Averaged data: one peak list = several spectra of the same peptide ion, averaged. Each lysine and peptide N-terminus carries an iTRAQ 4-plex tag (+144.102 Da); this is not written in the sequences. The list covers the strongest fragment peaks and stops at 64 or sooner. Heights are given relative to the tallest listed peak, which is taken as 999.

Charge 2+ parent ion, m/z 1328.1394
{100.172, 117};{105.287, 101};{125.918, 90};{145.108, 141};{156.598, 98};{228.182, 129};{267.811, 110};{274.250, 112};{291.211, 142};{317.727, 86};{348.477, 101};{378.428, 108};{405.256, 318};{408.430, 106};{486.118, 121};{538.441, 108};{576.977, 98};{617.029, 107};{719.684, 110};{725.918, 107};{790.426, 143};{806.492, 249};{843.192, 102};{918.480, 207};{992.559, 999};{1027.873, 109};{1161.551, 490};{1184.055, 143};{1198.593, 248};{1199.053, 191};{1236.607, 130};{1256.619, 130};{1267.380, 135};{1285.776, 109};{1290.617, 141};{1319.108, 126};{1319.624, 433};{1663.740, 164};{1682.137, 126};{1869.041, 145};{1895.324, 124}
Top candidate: DEQKEQDEEEDGEKENK, probability 0.99
Modified residues: only the fixed ones
Calculated monoisotopic mass: 2654.2642 Da
Backbone bonds with an ion: 9 of 16
Species: Plasmodium falciparum
Order not shown by the fragments: E2-E5, Q6-D7, E10-D11, G12-E13, K14-E15
Ion assignments:
* 145.108 = tag ion
* 291.211 = y1+
* 405.256 = y2+
* 806.492 = y4+
* 918.480 = b5+
* 992.559 = y6+
* 1161.551 = b7+
* 1198.593 = y16++
* 1236.607 = y8+
* 1290.617 = b8+
* 1319.108 = precursor-H2O++
* 1319.624 = precursor-NH3++
* 1663.740 = b11+

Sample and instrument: Source species: Plasmodium falciparum. Spectra were acquired by HCD fragmentation.